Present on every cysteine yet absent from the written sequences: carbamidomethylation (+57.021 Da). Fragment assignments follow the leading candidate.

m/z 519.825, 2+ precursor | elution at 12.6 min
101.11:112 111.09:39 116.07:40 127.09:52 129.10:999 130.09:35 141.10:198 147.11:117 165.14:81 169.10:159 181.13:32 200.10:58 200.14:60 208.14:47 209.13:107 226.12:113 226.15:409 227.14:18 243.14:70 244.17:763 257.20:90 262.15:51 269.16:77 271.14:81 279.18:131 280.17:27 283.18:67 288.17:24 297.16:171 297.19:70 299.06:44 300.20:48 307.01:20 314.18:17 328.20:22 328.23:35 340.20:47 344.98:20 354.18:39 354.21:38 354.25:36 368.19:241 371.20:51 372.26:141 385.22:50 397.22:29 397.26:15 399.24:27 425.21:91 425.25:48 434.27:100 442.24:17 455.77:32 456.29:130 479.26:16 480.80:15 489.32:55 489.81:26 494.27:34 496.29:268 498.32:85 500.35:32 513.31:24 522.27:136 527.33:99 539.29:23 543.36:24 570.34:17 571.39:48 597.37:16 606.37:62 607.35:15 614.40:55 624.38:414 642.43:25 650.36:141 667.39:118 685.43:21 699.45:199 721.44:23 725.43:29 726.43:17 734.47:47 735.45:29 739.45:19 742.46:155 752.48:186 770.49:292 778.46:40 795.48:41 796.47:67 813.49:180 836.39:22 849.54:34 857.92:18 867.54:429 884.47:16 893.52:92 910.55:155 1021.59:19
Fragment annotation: {"a1": 101.11, "y1-H2O": 129.10, "y1-NH3": 130.09, "y1": 147.11, "int. AGA": 200.10, "b2-H2O": 208.14, "b2-NH3": 209.13, "int. PAG": 226.12, "b2": 226.15, "y2-NH3": 227.14, "y2": 244.17, "int. AGAA": 271.14, "b3-H2O": 279.18, "b3-NH3": 280.17, "int. PAGA": 297.16, "b3": 297.19, "int. AAK[Carbamyl]": 314.18, "b4": 354.21, "y3-H2O": 354.25, "int. PAGAA": 368.19, "int. GAAK[Carbamyl]": 371.20, "y3": 372.26, "a5": 397.26, "b5": 425.25, "y9^2": 455.77, "b6-NH3": 479.26, "b6": 496.29, "int. PAGAAK[Carbamyl]": 539.29, "y4": 543.36, "y5-NH3": 597.37, "y5": 614.40, "b7-NH3": 650.36, "b7": 667.39, "y6": 685.43, "y7-NH3": 725.43, "y7": 742.46, "b8-NH3": 778.46, "b8": 795.48, "y8-NH3": 796.47, "y8": 813.49, "y9-NH3": 893.52, "y9": 910.55}
Peptide matches:
* KPAGAAK[Carbamyl]KPK 70%
* [Carbamyl]-KPAGAAKKPK 30%
Too few site-determining ions to place the modification firmly.

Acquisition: Sample organism: Homo sapiens. The sample: clinical group: histologically normal; time: adult; material: CD4+ T cells; extract: SDS-PAGE gel protein fractionation; method: gel fractionation, LTQ Orbitrap Velos; fraction: 12. Enzymatic digestion was performed using trypsin. Peptides were fragmented with HCD.